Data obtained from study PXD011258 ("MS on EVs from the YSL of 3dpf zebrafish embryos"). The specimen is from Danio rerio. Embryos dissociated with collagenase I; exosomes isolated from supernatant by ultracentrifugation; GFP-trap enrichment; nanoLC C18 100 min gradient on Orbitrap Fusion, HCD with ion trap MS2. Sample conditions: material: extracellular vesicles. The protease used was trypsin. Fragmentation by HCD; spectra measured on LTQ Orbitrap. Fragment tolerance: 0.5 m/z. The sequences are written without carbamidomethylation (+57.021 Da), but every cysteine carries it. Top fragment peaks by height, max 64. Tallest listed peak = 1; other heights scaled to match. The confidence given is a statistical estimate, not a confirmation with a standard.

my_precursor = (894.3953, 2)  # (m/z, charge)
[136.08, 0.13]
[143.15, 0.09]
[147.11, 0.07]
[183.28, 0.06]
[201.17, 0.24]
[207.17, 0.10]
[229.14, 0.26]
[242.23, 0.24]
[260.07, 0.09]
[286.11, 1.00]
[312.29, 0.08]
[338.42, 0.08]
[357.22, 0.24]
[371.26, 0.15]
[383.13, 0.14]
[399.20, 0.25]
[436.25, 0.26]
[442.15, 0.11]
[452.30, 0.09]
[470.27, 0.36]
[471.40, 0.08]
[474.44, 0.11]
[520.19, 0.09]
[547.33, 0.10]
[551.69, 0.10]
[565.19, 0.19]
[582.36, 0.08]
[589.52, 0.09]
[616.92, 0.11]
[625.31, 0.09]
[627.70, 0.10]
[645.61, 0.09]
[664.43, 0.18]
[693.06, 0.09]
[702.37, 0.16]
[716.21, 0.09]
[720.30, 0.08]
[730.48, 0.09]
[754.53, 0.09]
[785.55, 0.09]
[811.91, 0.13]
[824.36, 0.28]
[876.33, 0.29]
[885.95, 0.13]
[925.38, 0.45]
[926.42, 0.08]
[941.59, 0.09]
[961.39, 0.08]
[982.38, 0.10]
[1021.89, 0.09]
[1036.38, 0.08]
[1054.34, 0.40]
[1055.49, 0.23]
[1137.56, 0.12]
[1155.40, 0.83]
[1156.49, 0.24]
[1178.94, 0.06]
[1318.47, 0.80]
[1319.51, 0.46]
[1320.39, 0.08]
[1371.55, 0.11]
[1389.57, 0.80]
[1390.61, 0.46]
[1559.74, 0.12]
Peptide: DIGLAYTETCVECT[+27.9949]K
ID confidence: 90%
Error: +0.4 ppm | Explained intensity: 68% | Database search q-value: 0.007 | Protein: Vitellogenin 2 (vtg2, Q1MTC4) | Residues: 195-209 | Organism: Danio rerio | Precursor neutral mass: 1786.776 Da
Assigned peaks: 136.08 [immonium Y] | 147.11 [y1] | 201.17 [a2] | 229.14 [b2] | 286.11 [b3] | 371.26 [a4] | 399.20 [b4] | 436.25 [y3] | 452.30 [b5-H2O] | 470.27 [b5] | 471.40 [b5 isotope] | 565.19 [y4] | 664.43 [y5] | 824.36 [y6] | 925.38 [y7] | 926.42 [y7 isotope] | 1036.38 [y8-H2O] | 1054.34 [y8] | 1055.49 [y8 isotope] | 1155.40 [y9] | 1156.49 [y9 isotope] | 1318.47 [y10] | 1319.51 [y10 isotope] | 1371.55 [y11-H2O] | 1389.57 [y11] | 1390.61 [y11 isotope] | 1559.74 [y13]